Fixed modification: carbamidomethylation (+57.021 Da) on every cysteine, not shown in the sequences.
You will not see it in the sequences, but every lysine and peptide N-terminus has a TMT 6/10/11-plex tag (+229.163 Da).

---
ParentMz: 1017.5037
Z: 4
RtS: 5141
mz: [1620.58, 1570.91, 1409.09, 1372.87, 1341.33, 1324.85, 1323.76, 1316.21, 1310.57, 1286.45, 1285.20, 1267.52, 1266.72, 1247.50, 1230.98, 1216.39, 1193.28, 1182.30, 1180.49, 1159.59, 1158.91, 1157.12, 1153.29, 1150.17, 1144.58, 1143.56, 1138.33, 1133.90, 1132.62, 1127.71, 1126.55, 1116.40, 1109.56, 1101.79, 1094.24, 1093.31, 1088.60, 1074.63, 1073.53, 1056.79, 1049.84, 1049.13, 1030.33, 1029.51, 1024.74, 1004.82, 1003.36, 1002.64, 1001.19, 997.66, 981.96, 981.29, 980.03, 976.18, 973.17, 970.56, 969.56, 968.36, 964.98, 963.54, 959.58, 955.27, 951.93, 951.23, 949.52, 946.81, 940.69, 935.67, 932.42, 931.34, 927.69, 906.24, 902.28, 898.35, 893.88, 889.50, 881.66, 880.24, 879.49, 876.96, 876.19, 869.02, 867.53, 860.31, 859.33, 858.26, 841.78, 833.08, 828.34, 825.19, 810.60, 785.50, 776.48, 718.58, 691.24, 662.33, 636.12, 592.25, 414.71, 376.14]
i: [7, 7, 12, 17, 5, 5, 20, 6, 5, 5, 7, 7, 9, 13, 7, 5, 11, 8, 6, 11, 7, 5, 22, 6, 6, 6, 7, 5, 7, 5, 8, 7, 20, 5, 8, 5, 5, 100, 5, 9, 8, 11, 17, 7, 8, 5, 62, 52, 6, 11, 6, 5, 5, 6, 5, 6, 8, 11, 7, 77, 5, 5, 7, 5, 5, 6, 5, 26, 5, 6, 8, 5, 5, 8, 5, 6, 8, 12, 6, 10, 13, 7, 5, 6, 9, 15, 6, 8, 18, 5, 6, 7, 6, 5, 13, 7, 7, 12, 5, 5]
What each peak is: 376.14 (y1); 592.25 (y3); 636.12 (b3); 691.24 (y4); 828.34 (y5); 841.78 (b12^2+); 876.19 (b13-H3PO4^2+); 880.24 (b5); 981.29 (b6); 1094.24 (b16^2+); 1109.56 (y18^2+); 1153.29 (b18-H3PO4^2+ or b28-H2O^3+); 1266.72 (b19^2+ or y9); 1286.45 (b9-NH3); 1323.76 (b21-H3PO4^2+ or y10); 1372.87 (b21^2+)
Proposed sequence: YQDEDTPPQEHIS(ph)PQITNEVIGPELVHVSEK, 65%; or YQDEDT(ph)PPQEHISPQITNEVIGPELVHVSEK, 30%
Too few site-determining ions to place the modification firmly.
Protein: Disks large homolog 1 (DLG1, Q12959)
Location: 110-140
Organism: Homo sapiens
Observed mass: 4065.986 Da

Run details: The specimen is from Homo sapiens. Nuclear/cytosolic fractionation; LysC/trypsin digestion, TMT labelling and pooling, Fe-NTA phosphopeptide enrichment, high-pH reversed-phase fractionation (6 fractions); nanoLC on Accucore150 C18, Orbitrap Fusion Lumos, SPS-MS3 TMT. Sample conditions: strain: HEK293T; material: cells; extract: phosphopeptide enrichment (Fe-NTA); fraction: 6. Proteins were subjected to digestion with trypsin. MS2 spectra: CID, acquired on Orbitrap Fusion Lumos. Expect fragment mass errors of up to 0.5 m/z.